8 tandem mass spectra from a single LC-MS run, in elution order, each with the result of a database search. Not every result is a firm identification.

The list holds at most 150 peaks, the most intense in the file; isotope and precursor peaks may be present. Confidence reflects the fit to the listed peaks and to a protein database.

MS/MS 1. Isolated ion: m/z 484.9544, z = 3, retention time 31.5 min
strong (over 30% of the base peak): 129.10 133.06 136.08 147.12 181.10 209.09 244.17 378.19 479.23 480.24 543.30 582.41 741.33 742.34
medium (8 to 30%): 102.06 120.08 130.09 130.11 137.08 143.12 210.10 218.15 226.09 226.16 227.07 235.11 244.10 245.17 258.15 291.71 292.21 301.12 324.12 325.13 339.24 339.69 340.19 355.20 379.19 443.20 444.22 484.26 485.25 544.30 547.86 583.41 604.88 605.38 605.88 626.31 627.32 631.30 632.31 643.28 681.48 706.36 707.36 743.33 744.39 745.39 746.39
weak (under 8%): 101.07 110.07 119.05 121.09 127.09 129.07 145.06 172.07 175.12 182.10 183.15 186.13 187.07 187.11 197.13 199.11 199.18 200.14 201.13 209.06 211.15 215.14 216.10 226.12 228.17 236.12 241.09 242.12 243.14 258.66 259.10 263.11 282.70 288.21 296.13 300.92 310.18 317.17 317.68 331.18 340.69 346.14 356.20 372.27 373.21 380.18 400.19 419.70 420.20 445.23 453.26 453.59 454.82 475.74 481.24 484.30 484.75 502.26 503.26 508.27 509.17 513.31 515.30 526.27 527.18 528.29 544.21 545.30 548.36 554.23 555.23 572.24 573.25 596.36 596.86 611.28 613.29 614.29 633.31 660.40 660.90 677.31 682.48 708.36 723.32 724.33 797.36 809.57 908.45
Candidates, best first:
- DQNGEVKVPLKPK with an M+1 precursor 99%
Chemical formula: C64H110N18O20
Labelled peaks:
  101.07 imm. Q
  102.06 imm. E
  129.10 y1-H2O+
  130.09 y1-NH3+
  130.11 y1-H2O+ isotope
  147.12 y1+
  216.10 a2+
  226.09 b2-H2O+
  226.16 y2-H2O+
  227.07 b2-NH3+
  244.10 b2+
  244.17 y2+
  245.17 y2+ isotope
  291.71 y5++
  292.21 y5++ isotope
  301.12 int. NGE
  339.24 int. PLK
  372.27 y3+
  400.19 int. NGEV
  454.82 y8++
  475.74 b9-NH3++
  527.18 b5-NH3+
  544.21 b5+
  547.86 y10++
  548.36 y10++ isotope
  582.41 y5+
  583.41 y5+ isotope
  596.36 y11-NH3++
  596.86 y11-NH3++ isotope
  604.88 y11++
  605.38 y11++ isotope
  605.88 y11++ 2nd isotope
  643.28 b6+
  660.40 y12-NH3++
  660.90 y12-NH3++ isotope
  681.48 y6+
  682.48 y6+ isotope
  809.57 y7+

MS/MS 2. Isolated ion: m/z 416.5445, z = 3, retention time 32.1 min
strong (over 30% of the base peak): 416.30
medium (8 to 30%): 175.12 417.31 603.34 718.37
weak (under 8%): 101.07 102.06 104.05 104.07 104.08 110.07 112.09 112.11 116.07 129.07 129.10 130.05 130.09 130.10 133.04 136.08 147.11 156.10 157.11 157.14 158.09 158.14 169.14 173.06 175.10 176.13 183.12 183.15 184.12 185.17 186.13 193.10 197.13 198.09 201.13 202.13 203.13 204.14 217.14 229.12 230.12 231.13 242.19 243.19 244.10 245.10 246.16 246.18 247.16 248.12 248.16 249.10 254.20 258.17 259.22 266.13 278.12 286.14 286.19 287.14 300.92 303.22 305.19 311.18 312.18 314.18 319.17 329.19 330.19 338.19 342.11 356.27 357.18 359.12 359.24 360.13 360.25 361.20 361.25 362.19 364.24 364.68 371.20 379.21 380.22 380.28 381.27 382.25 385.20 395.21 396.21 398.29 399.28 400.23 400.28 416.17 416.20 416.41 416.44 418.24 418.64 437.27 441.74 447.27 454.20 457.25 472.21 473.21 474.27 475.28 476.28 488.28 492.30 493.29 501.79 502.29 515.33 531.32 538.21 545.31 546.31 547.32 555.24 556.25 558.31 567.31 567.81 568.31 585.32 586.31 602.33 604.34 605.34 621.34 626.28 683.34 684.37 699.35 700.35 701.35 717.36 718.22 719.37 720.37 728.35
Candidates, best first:
- QHLIEAC[+57.0215]GYR with an M+1 precursor 99%
Chemical formula: C53H83N17O16S
Labelled peaks:
  101.07 a1+
  102.06 imm. E
  110.07 imm. H
  112.09 imm. R-NH3
  133.04 imm. C(cam)
  136.08 imm. Y
  157.11 y1-H2O+
  158.09 y1-NH3+
  175.12 y1+
  176.13 y1+ isotope
  248.12 b2-H2O+
  249.10 b2-NH3+
  266.13 b2+
  278.12 y4++
  311.18 b5++
  338.19 y2+
  361.20 b3-H2O+
  362.19 b3-NH3+
  364.24 int. HLI
  379.21 b3+
  380.22 b3+ isotope
  395.21 y3+
  396.21 y3+ isotope
  475.28 b4-NH3+
  476.28 b4-NH3+ isotope
  492.30 b4+
  493.29 int. HLIE
  538.21 y4-NH3+
  555.24 y4+
  556.25 y4+ isotope
  603.34 b5-H2O+
  604.34 b5-H2O+ isotope
  605.34 b5-H2O+ 2nd isotope
  621.34 b5+
  626.28 y5+

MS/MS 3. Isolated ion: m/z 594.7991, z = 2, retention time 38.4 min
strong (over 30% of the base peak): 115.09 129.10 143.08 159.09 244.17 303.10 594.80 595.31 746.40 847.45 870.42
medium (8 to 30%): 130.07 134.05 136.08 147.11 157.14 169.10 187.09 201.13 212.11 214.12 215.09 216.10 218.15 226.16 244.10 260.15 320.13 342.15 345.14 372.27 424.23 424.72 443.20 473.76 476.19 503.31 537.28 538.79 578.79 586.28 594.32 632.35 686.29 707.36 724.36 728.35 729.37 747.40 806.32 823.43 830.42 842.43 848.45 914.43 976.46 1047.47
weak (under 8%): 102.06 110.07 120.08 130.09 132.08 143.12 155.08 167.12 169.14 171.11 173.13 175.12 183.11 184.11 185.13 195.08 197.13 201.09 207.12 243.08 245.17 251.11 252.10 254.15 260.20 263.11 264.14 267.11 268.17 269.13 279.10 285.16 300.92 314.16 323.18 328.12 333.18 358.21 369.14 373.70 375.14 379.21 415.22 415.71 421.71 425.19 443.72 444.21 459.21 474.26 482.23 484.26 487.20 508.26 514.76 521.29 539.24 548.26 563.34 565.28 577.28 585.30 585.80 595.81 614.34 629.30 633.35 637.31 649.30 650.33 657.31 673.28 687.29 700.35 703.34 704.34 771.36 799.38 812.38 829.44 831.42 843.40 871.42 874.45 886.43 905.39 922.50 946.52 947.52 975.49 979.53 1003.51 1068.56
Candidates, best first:
- C[+39.9949]VVTNEMKPK 75%
Labelled peaks:
  102.06 imm. E
  129.10 y1-H2O+
  130.09 y1-NH3+
  147.11 y1+
  215.09 a2+
  226.16 y2-H2O+
  243.08 b2+
  244.17 y2+
  245.17 y2+ isotope
  314.16 a3+
  342.15 b3+
  345.14 int. TNE
  372.27 y3+
  373.70 y6++
  375.14 int. NEM
  415.22 y7-H2O++
  415.71 y7-NH3++
  424.23 y7++
  424.72 y7++ isotope
  425.19 b4-H2O+
  443.20 b4+
  444.21 int. VTNE
  473.76 y8++
  474.26 y8++ isotope
  476.19 int. TNEM
  503.31 y4+
  539.24 b5-H2O+
  585.80 precursor-H2O++
  594.80 precursor++
  614.34 y5-H2O+
  632.35 y5+
  633.35 y5+ isotope
  686.29 b6+
  687.29 b6+ isotope
  729.37 y6-NH3+
  746.40 y6+
  747.40 y6+ isotope
  829.44 y7-H2O+
  830.42 y7-NH3+
  831.42 y7-NH3+ isotope
  847.45 y7+
  848.45 y7+ isotope
  946.52 y8+
  947.52 y8+ isotope

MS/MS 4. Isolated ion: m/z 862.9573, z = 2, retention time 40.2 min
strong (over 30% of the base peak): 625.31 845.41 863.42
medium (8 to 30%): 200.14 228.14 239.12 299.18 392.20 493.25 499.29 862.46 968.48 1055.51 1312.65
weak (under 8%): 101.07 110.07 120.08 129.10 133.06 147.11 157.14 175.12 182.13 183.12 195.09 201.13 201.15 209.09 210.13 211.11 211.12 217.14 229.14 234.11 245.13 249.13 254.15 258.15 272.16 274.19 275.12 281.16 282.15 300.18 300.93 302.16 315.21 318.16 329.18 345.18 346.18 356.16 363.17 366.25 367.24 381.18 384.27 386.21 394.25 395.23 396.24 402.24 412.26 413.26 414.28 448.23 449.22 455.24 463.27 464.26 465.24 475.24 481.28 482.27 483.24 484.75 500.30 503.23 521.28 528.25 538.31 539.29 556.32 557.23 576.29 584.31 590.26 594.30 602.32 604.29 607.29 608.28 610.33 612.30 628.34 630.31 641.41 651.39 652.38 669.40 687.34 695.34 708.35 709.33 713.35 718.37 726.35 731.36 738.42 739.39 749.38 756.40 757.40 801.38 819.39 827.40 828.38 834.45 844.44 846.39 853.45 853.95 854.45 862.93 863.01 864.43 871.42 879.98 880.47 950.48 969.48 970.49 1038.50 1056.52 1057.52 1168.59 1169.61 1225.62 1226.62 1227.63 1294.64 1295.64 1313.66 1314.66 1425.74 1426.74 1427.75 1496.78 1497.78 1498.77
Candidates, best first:
- QVAISGISPDQEPSPAK with an M+1 precursor 99%
Chemical formula: C74H122N20O27
Labelled peaks:
  101.07 a1+
  129.10 y1-H2O+
  147.11 y1+
  200.14 a2+
  201.13 y2-NH3+
  201.15 a2+ isotope
  210.13 b2-H2O+
  211.11 b2-NH3+
  228.14 b2+
  229.14 b2+ isotope
  254.15 int. AIS-H2O
  258.15 int. ISG
  272.16 int. AIS
  281.16 b3-H2O+
  282.15 b3-NH3+
  299.18 b3+
  300.18 b3+ isotope
  315.21 y3+
  329.18 int. AISG
  345.18 int. SGIS
  384.27 a4+
  394.25 b4-H2O+
  395.23 b4-NH3+
  396.24 b4-NH3+ isotope
  402.24 y4+
  412.26 b4+
  413.26 b4+ isotope
  481.28 b5-H2O+
  482.27 b5-NH3+
  484.75 y9++
  499.29 b5+
  500.30 b5+ isotope
  538.31 b6-H2O+
  539.29 b6-NH3+
  556.32 b6+
  576.29 y11-NH3++
  610.33 y6-H2O+
  628.34 y6+
  641.41 a7+
  651.39 b7-H2O+
  669.40 b7+
  738.42 b8-H2O+
  756.40 y7+
  757.40 y7+ isotope
  853.45 precursor-H2O++
  853.95 precursor-H2O++ isotope
  854.45 precursor-H2O++ 2nd isotope
  871.42 y8+
  968.48 y9+
  969.48 y9+ isotope
  970.49 y9+ 2nd isotope
  1055.51 y10+
  1056.52 y10+ isotope
  1057.52 y10+ 2nd isotope
  1168.59 y11+
  1225.62 b12+
  1226.62 b12+ isotope
  1227.63 b12+ 2nd isotope
  1294.64 y13-H2O+
  1295.64 y13-H2O+ isotope
  1312.65 y13+
  1313.66 y13+ isotope
  1314.66 y13+ 2nd isotope
  1425.74 y14+
  1426.74 y14+ isotope
  1427.75 y14+ 2nd isotope
  1496.78 y15+
  1497.78 y15+ isotope
  1498.77 y15+ 2nd isotope

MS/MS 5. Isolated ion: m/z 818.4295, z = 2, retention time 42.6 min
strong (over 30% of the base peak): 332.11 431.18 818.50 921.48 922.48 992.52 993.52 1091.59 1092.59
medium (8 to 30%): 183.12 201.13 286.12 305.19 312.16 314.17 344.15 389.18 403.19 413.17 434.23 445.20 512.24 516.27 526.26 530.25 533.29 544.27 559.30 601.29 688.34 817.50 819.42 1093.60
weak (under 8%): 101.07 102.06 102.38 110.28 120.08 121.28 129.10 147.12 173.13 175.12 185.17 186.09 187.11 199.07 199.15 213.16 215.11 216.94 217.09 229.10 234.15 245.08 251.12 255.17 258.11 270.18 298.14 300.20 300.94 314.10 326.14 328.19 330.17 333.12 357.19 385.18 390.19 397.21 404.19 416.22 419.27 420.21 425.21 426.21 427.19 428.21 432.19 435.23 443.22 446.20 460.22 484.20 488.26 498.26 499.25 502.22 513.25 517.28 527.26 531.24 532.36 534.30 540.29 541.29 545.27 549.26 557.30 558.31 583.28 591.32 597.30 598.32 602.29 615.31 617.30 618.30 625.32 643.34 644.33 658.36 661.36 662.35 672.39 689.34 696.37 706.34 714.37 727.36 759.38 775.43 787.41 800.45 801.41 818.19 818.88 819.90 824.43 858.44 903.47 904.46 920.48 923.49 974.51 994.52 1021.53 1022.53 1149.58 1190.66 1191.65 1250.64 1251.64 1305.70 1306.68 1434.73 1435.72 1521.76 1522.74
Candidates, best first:
- ISEDVVAPYQVEASK with an M+1 precursor 99%
Chemical formula: C72H115N17O26
Labelled peaks:
  101.07 imm. Q
  102.06 imm. E
  129.10 y1-H2O+
  147.12 y1+
  173.13 a2+
  183.12 b2-H2O+
  187.11 int. DV-CO
  199.07 int. SE-H2O
  199.15 int. VV
  201.13 b2+
  215.11 int. DV
  217.09 int. SE
  234.15 y2+
  245.08 int. ED
  270.18 int. VVA
  305.19 y3+
  312.16 b3-H2O+
  314.10 int. SED-H2O
  314.17 int. DVV
  326.14 int. EDV-H2O
  330.17 b3+
  332.11 int. SED
  333.12 int. SED isotope
  344.15 int. EDV
  389.18 int. PYQ
  390.19 int. PYQ isotope
  416.22 y4-H2O+
  431.18 int. SEDV
  432.19 int. SEDV isotope
  434.23 y4+
  435.23 y4+ isotope
  443.22 int. EDVV
  445.20 b4+
  446.20 b4+ isotope
  488.26 int. PYQV
  516.27 y5-NH3+
  517.28 y5-NH3+ isotope
  526.26 b5-H2O+
  527.26 b5-H2O+ isotope
  544.27 b5+
  545.27 b5+ isotope
  617.30 int. PYQVE
  618.30 int. PYQVE isotope
  625.32 b6-H2O+
  643.34 b6+
  644.33 y6-NH3+
  661.36 y6+
  688.34 int. PYQVEA
  689.34 int. PYQVEA isotope
  696.37 b7-H2O+
  714.37 b7+
  824.43 y7+
  903.47 y8-H2O+
  921.48 y8+
  922.48 y8+ isotope
  923.49 y8+ 2nd isotope
  974.51 y9-H2O+
  992.52 y9+
  993.52 y9+ isotope
  994.52 y9+ 2nd isotope
  1091.59 y10+
  1092.59 y10+ isotope
  1093.60 y10+ 2nd isotope
  1190.66 y11+
  1305.70 y12+
  1434.73 y13+
  1521.76 y14+

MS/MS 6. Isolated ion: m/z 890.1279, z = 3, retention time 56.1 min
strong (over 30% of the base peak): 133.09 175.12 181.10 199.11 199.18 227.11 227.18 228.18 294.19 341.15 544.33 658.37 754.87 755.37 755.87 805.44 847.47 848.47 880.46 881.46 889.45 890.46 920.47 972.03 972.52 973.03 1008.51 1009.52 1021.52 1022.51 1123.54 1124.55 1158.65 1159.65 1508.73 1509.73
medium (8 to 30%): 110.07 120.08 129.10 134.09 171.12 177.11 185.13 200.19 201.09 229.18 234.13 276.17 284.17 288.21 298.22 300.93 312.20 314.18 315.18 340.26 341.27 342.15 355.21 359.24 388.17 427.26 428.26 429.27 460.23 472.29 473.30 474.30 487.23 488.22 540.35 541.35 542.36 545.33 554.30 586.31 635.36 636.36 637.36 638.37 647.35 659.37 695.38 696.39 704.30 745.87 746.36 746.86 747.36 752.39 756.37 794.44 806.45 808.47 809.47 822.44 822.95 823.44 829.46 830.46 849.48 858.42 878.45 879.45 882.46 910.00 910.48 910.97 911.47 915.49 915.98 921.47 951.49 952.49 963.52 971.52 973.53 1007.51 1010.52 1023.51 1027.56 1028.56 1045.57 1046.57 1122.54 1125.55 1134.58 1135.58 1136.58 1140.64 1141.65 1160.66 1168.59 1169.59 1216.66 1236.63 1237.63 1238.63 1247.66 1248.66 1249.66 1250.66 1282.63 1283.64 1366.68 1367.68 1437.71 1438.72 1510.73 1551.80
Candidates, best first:
- FKELETVPTIPENFTDFNGGAAIR with an M+2 precursor 90%
Chemical formula: C121H184N30O38
Labelled peaks:
  120.08 imm. F
  175.12 y1+
  276.17 b2+
  288.21 y2+
  294.19 int. PTI-H2O
  312.20 int. PTI
  341.15 int. PEN
  342.15 int. PEN isotope
  359.24 y3+
  488.22 int. PENF
  544.33 y6+
  545.33 y6+ isotope
  647.35 b5+
  658.37 y7+
  659.37 y7+ isotope
  704.30 int. PENFTD
  745.87 y14-H2O++
  746.36 y14-NH3++
  746.86 y14-NH3++ isotope
  747.36 y14-NH3++ 2nd isotope
  754.87 y14++
  755.37 y14++ isotope
  755.87 y14++ 2nd isotope
  805.44 y8+
  806.45 y8+ isotope
  829.46 b7-H2O+
  830.46 b7-H2O+ isotope
  847.47 b7+
  848.47 b7+ isotope
  849.48 b7+ 2nd isotope
  920.47 y9+
  921.47 y9+ isotope
  951.49 y18-NH3++
  1021.52 y10+
  1022.51 y10+ isotope
  1023.51 y10+ 2nd isotope
  1027.56 b9-H2O+
  1028.56 b9-H2O+ isotope
  1045.57 b9+
  1046.57 b9+ isotope
  1140.64 b10-H2O+
  1141.65 b10-H2O+ isotope
  1158.65 b10+
  1159.65 b10+ isotope
  1160.66 b10+ 2nd isotope
  1168.59 y11+
  1169.59 y11+ isotope
  1237.63 b23-H2O++
  1282.63 y12+
  1283.64 y12+ isotope
  1508.73 y14+
  1509.73 y14+ isotope
  1510.73 y14+ 2nd isotope

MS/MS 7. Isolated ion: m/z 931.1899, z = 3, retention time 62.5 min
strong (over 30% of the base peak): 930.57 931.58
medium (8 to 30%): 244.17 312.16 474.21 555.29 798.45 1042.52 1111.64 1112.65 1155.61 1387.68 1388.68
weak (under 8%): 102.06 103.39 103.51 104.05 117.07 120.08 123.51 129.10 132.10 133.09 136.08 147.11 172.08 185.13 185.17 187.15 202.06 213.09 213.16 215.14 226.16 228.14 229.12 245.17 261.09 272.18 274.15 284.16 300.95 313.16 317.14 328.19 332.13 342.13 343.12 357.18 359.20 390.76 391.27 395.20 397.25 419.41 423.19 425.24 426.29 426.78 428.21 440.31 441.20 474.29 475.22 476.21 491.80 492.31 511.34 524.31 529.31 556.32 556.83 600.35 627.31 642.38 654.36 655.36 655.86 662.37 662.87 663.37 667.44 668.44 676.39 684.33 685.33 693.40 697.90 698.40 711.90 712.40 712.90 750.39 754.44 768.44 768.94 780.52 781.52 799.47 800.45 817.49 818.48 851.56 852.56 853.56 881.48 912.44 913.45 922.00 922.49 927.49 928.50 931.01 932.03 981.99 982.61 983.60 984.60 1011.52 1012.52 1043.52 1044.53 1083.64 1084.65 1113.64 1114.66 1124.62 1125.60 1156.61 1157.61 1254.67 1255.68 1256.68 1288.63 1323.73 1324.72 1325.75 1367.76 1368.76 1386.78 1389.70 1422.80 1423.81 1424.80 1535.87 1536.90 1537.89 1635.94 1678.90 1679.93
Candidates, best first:
- RVAIAGVLAMEPDVLVLDEPTAGLDPK with an M+2 precursor 99%
Chemical formula: C124H209N31O39S
Labelled peaks:
  102.06 imm. E
  104.05 imm. M
  120.08 b2-NH3++
  129.10 y1-H2O+
  147.11 y1+
  185.13 int. AI
  185.17 int. VL-CO
  213.09 int. PD
  213.16 int. VL
  226.16 y2-H2O+
  229.12 int. LD
  244.17 y2+
  245.17 y2+ isotope
  261.09 int. ME
  312.16 int. PDV
  313.16 int. PDV isotope
  328.19 int. DVL
  332.13 int. AME
  342.13 int. EPD
  357.18 int. AGLD
  359.20 y3+
  390.76 b8++
  391.27 b8++ isotope
  425.24 int. PDVL
  426.29 b9++
  440.31 b4+
  441.20 int. EPDV
  491.80 b10++
  492.31 b10++ isotope
  511.34 b5+
  524.31 int. PDVLV
  529.31 y5+
  555.29 int. PTAGLD
  556.32 b11++
  556.83 b11++ isotope
  600.35 y6+
  662.37 b13++
  662.87 b13++ isotope
  663.37 b13++ 2nd isotope
  667.44 b7+
  668.44 b7+ isotope
  711.90 b14++
  712.40 b14++ isotope
  712.90 b14++ 2nd isotope
  768.44 b15++
  780.52 b8+
  781.52 b8+ isotope
  798.45 y8+
  851.56 b9+
  852.56 b9+ isotope
  853.56 b9+ 2nd isotope
  927.49 y9+
  928.50 y9+ isotope
  982.61 b10+
  983.60 b10+ isotope
  984.60 b10+ 2nd isotope
  1042.52 y10+
  1043.52 y10+ isotope
  1044.53 y10+ 2nd isotope
  1111.64 b11+
  1112.65 b11+ isotope
  1155.61 y11+
  1156.61 y11+ isotope
  1157.61 y11+ 2nd isotope
  1254.67 y12+
  1255.68 y12+ isotope
  1256.68 y12+ 2nd isotope
  1323.73 b13+
  1324.72 b13+ isotope
  1367.76 y13+
  1368.76 y13+ isotope
  1422.80 b14+
  1423.81 b14+ isotope
  1424.80 b14+ 2nd isotope
  1535.87 b15+
  1678.90 y16+

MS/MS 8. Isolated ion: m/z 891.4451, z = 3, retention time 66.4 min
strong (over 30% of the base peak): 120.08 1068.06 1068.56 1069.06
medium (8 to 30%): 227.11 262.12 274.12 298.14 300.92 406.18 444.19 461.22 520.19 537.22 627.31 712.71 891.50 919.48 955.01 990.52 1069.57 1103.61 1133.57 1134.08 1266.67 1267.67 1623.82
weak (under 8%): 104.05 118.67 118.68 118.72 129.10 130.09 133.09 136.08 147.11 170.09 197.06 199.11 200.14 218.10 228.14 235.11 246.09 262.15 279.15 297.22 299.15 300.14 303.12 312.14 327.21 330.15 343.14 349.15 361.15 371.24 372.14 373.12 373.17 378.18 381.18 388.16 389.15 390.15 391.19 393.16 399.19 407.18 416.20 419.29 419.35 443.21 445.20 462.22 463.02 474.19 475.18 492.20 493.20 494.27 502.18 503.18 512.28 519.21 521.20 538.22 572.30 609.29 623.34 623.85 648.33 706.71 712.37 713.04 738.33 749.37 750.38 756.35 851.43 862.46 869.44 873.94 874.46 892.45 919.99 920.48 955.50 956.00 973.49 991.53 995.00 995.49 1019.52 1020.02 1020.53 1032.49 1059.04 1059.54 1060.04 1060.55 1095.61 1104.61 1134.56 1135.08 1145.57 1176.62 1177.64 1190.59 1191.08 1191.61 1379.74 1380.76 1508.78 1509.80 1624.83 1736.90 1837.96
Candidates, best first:
- GSFNMPEATLDEIYIQLTKEEDK with an M+1 precursor 99%
Chemical formula: C117H183N27O42S
Labelled peaks:
  104.05 imm. M
  120.08 imm. F
  129.10 y1-H2O+
  130.09 y1-NH3+
  136.08 imm. Y
  147.11 y1+
  199.11 int. PE-CO
  218.10 int. NM-CO
  227.11 int. PE
  235.11 int. SF
  246.09 int. NM
  262.12 int. FN
  274.12 b3-H2O+
  298.14 int. PEA
  299.15 int. PEA isotope
  343.14 int. NMP
  349.15 int. SFN
  373.17 y3-H2O+
  378.18 a4+
  388.16 b4-H2O+
  389.15 b4-NH3+
  390.15 b4-NH3+ isotope
  391.19 y3+
  399.19 int. PEAT
  406.18 b4+
  407.18 b4+ isotope
  512.28 int. PEATL
  519.21 b5-H2O+
  520.19 b5-NH3+
  537.22 b5+
  648.33 y5+
  749.37 y6+
  750.38 y6+ isotope
  862.46 y7+
  919.48 y15++
  919.99 y15++ isotope
  955.01 y16++
  973.49 y8-NH3+
  990.52 y8+
  991.53 y8+ isotope
  1019.52 y17++
  1020.02 y17++ isotope
  1020.53 y17++ 2nd isotope
  1059.04 y18-H2O++
  1059.54 y18-H2O++ isotope
  1060.04 y18-H2O++ 2nd isotope
  1060.55 y18-H2O++ 3rd isotope
  1068.06 y18++
  1068.56 y18++ isotope
  1069.06 y18++ 2nd isotope
  1069.57 y18++ 3rd isotope
  1103.61 y9+
  1104.61 y9+ isotope
  1133.57 y19++
  1134.08 y19++ isotope
  1190.59 y20++
  1266.67 y10+
  1267.67 y10+ isotope
  1379.74 y11+
  1380.76 y11+ isotope
  1508.78 y12+
  1623.82 y13+
  1624.83 y13+ isotope
  1736.90 y14+
  1837.96 y15+

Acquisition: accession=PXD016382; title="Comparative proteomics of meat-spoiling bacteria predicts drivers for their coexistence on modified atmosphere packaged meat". Cleavage enzyme: trypsin. Tandem mass spectra were obtained on Q Exactive HF-X by means of HCD fragmentation.